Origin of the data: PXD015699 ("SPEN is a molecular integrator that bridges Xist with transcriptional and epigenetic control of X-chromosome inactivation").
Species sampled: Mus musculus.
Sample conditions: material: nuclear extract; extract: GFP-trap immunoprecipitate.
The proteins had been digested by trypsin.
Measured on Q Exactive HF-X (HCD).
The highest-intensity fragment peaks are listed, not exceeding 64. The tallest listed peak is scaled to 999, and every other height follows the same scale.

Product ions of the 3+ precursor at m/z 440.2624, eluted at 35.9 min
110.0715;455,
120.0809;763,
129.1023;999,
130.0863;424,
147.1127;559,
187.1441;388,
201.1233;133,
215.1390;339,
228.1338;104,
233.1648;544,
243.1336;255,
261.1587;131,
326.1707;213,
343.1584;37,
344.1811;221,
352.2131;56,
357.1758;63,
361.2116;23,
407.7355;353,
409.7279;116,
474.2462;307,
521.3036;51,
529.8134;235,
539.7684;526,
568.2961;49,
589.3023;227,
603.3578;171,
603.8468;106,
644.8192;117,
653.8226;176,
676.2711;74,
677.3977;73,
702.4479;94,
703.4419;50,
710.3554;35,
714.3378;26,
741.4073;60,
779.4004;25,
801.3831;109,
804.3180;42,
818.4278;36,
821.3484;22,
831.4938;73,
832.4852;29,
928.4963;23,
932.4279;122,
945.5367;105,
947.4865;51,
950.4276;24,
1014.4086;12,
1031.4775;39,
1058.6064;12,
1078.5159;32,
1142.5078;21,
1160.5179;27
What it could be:
* LFLNEVAKKEK (prob. 99%)
Mods: none | Monoisotopic mass: 1317.7656 Da | Explained intensity: 48% | Bonds covered: 5 of 10 | Source protein: E3 ubiquitin-protein ligase TRIM8 (Trim8, Q99PJ2) | Location: 332-342
Explained peaks: {"120.0809": "imm F", "129.1023": "y1-H2O", "130.0863": "y1-NH3", "147.1127": "y1", "233.1648": "a2", "261.1587": "b2", "343.1584": "NEV internal", "357.1758": "LNE internal", "407.7355": "y7-NH3++", "521.3036": "y9-NH3++", "529.8134": "y9++", "702.4479": "y6", "831.4938": "y7", "928.4963": "y8-NH3", "945.5367": "y8", "1058.6064": "y9"}